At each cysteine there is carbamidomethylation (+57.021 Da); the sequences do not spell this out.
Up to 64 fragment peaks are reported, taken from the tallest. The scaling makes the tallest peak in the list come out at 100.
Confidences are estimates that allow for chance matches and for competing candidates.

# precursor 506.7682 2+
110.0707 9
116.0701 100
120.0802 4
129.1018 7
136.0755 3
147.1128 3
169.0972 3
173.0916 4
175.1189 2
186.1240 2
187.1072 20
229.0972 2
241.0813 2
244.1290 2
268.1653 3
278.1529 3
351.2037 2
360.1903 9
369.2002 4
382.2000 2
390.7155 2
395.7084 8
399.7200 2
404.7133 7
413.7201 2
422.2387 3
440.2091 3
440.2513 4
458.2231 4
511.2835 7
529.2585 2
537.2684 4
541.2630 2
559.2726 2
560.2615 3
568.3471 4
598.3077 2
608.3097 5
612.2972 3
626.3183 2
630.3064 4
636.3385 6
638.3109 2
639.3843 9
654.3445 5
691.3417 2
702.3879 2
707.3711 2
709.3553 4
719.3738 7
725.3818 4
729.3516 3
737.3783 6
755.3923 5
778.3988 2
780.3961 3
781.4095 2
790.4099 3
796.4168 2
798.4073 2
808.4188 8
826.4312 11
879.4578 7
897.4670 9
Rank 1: EEKPAVTAAP
Reliability: likely
Neutral mass: 1011.522 Da
Peak labels: y(1) (116.0701); y(2)-18 (169.0972); TA internal (173.0916); y(2) (187.1072); b(2)-18 (241.0813); TAA internal (244.1290); PAV internal (268.1653); b(8)-18^2 (404.7133); b(8)^2 (413.7201); y(5)-18 (440.2513); y(6)-18 (511.2835); b(5)-18 (537.2684); b(6)-18 (636.3385); b(6) (654.3445); b(7)-18 (737.3783); b(7) (755.3923); b(8)-18 (808.4188); b(8) (826.4312); b(9)-18 (879.4578); b(9) (897.4670)

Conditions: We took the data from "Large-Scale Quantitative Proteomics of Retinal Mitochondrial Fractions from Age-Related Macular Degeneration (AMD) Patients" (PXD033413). The sample originates from Homo sapiens. Experimental condition: material: retinal pigment epithelium, organelle-enriched fraction; clinical group: early AMD (Minnesota Grading System stage 2). Enzyme: trypsin. Acquisition was done on Orbitrap Fusion Lumos.